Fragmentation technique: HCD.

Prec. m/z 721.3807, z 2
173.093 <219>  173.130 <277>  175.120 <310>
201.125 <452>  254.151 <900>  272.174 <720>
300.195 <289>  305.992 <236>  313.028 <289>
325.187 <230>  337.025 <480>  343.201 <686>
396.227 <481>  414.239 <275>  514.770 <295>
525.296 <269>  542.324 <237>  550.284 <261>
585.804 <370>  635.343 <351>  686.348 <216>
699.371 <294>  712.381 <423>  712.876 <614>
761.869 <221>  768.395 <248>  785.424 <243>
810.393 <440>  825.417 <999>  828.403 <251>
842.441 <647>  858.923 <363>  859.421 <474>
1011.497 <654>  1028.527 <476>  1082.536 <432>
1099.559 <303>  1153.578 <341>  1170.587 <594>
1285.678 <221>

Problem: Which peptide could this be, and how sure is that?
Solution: ATVAAWGGWGGRPR
Estimated probability: 0.99

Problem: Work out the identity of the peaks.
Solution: y8-NH3 (825.417) | b3-H2O (254.151) | y2 (272.174) | b4 (343.201) | y9-NH3 (1011.497) | y8 (842.441) | p-NH3++ (712.876) | b12 (1170.587) | b5-H2O (396.227) | y9 (1028.527) | internal TV (201.125) | y10-NH3 (1082.536) | p-H2O++ (712.381) | b12++ (585.804) | y12++ (635.343) | y11-NH3 (1153.578) | y1 (175.120) | y10 (1099.559) | y9++ (514.770) | internal TV-CO (173.130) | b5 (414.239) | y5-NH3 (525.296) | y10++ (550.284) | y7-NH3 (768.395) | y7 (785.424) | y5 (542.324) | b4-H2O (325.187) | b2 (173.093)

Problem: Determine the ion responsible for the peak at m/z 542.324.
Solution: Ion: y5. m/z: 542.324. Corresponds to the last 5 residues (GGRPR), charge 1+.

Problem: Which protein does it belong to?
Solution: Short transient receptor potential channel 4-associated protein (TRPC4AP, Q8TEL6), residues 20 to 33.

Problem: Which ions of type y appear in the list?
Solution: y1, y2, y5, y7, y8, y9, y10 and y12.

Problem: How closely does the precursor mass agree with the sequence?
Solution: Calc. m/z 721.3760, error +6.5 ppm.